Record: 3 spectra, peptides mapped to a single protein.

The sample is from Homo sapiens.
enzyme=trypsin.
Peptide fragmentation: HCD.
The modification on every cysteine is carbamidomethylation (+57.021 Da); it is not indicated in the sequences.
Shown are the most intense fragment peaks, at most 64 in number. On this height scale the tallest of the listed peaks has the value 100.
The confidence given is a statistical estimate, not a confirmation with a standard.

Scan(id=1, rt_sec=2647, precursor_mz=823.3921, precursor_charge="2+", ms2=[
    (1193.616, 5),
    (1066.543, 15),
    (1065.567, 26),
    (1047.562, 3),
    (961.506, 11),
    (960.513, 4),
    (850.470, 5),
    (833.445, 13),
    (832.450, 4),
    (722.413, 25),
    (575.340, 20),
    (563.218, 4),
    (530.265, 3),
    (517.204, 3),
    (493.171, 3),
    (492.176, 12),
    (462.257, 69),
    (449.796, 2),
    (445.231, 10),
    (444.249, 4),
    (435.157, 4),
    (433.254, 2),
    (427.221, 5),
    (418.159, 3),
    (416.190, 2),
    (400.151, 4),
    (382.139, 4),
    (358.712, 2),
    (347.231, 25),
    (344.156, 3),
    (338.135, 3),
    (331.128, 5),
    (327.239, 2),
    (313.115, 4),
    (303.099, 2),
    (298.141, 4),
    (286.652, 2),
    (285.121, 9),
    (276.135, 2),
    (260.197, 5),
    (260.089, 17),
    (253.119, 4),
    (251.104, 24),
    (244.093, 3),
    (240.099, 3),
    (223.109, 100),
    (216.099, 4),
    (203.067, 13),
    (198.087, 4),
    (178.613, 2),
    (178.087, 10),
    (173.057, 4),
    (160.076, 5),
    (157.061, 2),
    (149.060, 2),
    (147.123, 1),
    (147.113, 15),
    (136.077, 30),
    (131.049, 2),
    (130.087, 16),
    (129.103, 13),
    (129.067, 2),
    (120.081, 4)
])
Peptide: SYSDGASQQFLN[Deamidated]SIK
Confidence in the match: near certain
Matched peaks: 147.113 (y1) | 260.197 (y2) | 347.231 (y3) | 462.257 (y4) | 575.340 (y5) | 722.413 (y6) | 850.470 (y7) | 1065.567 (y9) | 1193.616 (y11) | 251.104 (b2) | 338.135 (b3) | 129.103 (y1-H2O) | 130.087 (y1-NH3) | 444.249 (y4-H2O) | 445.231 (y4-NH3) | 832.450 (y7-H2O) | 833.445 (y7-NH3) | 960.513 (y8-H2O) | 961.506 (y8-NH3) | 1047.562 (y9-H2O) | 435.157 (b4-H2O) | 492.176 (b5-H2O) | 563.218 (b6-H2O) | 223.109 (a2) | 129.067 (int. GA) | 173.057 (int. DG) | 198.087 (int. SQ-H2O) | 203.067 (int. SD) | 216.099 (int. SQ) | 244.093 (int. DGA) | 260.089 (int. SDG) | 276.135 (int. QF) | 331.128 (int. SDGA) | 344.156 (int. SQQ) | 120.081 (imm F) | 136.077 (imm Y)

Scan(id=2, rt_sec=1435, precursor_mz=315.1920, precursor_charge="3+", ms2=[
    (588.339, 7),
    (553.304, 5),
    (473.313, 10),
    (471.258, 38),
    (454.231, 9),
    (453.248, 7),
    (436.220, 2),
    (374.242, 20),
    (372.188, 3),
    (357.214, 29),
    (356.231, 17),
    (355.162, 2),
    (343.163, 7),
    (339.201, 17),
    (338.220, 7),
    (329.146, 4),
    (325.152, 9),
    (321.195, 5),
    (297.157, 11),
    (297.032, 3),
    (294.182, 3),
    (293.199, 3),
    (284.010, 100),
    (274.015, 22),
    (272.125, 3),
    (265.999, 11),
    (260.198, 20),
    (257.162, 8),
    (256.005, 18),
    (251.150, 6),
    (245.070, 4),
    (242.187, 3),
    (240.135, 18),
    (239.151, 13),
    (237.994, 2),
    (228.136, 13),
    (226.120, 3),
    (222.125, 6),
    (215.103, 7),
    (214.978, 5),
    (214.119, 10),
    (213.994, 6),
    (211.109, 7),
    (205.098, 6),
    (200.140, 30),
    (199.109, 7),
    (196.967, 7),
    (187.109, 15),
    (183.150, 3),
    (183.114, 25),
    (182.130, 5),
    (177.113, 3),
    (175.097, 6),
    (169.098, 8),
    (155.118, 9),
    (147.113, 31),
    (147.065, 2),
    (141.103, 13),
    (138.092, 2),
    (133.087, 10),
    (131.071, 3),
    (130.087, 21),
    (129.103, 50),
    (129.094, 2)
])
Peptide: KQVDVNIK
Confidence in the match: near certain
Matched peaks: 147.113 (y1) | 260.198 (y2) | 374.242 (y3) | 473.313 (y4) | 588.339 (y5) | 257.162 (b2) | 356.231 (b3) | 471.258 (b4) | 129.103 (y1-H2O) | 130.087 (y1-NH3) | 242.187 (y2-H2O) | 357.214 (y3-NH3) | 239.151 (b2-H2O) | 240.135 (b2-NH3) | 338.220 (b3-H2O) | 339.201 (b3-NH3) | 453.248 (b4-H2O) | 454.231 (b4-NH3) | 553.304 (b5-NH3) | 329.146 (int. DVN) | 343.163 (int. QVD)

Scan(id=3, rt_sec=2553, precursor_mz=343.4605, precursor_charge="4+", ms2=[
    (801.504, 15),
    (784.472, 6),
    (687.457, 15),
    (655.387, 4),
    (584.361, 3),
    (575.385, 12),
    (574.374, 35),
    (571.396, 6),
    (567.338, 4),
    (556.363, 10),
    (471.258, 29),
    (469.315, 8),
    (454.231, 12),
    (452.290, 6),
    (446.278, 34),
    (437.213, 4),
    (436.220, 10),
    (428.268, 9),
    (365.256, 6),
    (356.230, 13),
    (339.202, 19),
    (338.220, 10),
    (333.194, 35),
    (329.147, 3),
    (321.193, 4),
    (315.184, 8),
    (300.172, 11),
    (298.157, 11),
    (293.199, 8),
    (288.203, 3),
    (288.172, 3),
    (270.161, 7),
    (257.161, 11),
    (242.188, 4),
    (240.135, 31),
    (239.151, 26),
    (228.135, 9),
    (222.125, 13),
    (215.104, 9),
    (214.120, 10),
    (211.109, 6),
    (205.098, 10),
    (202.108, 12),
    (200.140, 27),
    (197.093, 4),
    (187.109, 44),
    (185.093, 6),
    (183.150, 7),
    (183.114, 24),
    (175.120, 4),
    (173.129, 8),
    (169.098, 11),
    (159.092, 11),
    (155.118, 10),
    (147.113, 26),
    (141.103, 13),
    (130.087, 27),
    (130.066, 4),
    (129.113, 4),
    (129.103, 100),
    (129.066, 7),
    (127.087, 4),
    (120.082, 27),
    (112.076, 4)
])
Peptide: KQVDVNIKLWK
Confidence in the match: near certain
Matched peaks: 147.113 (y1) | 333.194 (y2) | 446.278 (y3) | 574.374 (y4) | 687.457 (y5) | 801.504 (y6) | 339.202 (y8+++) | 257.161 (b2) | 356.230 (b3) | 471.258 (b4) | 129.103 (y1-H2O) | 130.087 (y1-NH3) | 315.184 (y2-H2O) | 428.268 (y3-H2O) | 556.363 (y4-H2O) | 784.472 (y6-NH3) | 239.151 (b2-H2O) | 240.135 (b2-NH3) | 338.220 (b3-H2O) | 454.231 (b4-NH3) | 187.109 (int. VD-CO) | 200.140 (int. QV-CO) | 214.120 (int. VN) | 215.104 (int. VD) | 228.135 (int. QV) | 242.188 (int. IK) | 300.172 (int. LW) | 329.147 (int. DVN) | 469.315 (int. NIKL) | 159.092 (imm W)

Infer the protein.
UBX domain-containing protein 2A (UBXN2A, P68543).

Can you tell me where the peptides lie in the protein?
KQVDVNIK (59-66), KQVDVNIKLWK (59-69), SYSDGASQQFLNSIK (80-94).

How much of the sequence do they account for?
They account for 26 of the protein's 259 residues (10%).